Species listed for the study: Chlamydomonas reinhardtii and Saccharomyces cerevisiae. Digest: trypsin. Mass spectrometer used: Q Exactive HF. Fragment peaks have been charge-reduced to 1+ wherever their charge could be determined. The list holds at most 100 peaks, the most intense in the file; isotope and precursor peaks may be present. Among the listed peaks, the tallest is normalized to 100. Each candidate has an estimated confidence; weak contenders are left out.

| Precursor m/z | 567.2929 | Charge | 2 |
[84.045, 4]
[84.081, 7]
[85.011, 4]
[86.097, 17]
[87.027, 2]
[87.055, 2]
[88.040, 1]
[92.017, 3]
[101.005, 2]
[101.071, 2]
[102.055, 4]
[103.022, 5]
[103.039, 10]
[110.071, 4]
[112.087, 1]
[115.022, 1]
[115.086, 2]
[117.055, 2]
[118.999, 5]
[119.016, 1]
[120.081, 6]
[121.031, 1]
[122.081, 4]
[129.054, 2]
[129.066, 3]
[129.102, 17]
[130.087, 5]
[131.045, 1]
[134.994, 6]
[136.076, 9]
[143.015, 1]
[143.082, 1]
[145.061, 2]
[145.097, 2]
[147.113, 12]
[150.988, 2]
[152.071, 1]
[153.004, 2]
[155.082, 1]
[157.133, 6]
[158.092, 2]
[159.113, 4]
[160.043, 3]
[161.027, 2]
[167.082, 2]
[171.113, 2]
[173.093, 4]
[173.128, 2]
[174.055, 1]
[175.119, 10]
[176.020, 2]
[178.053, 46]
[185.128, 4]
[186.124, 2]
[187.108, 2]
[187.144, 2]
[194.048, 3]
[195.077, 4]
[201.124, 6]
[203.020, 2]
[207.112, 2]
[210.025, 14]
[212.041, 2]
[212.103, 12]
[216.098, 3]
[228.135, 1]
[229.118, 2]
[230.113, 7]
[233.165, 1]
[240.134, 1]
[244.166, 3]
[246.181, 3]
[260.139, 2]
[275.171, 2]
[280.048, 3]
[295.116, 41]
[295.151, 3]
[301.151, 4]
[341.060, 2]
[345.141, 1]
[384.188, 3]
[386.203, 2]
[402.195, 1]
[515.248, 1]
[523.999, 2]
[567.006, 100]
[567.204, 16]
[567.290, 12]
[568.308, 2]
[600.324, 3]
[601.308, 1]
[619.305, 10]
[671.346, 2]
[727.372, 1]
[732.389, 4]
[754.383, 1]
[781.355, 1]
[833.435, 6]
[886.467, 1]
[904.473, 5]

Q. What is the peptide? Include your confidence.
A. (carb)-SVATISQEQK (85%) / something else (15%)

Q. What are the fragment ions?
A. 147.113 = y1 +K, 275.171 = y2 +Q, 619.305 = y5 +SQE, 732.389 = y6 +I, 833.435 = y7 +T, 904.473 = y8 +A, 131.045 = b1 +(carb)-S, 230.113 = b2 +V, 301.151 = b3 +A, 402.195 = b4 +T, 129.102 = y1-H2O, 130.087 = y1-NH3, 386.203 = y3-H2O, 515.248 = y4-NH3, 886.467 = y8-H2O, 212.103 = b2-H2O, 384.188 = b4-H2O, 567.290 = precursor 2+, 345.141 = internal SQE, 84.045 = Imm-E-H2O, 84.081 = Imm-K-NH3, 86.097 = Imm-L/I, 101.071 = Imm-Q, 102.055 = Imm-E

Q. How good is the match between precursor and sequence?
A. Error in ppm: -1.0 (calculated m/z 567.2935).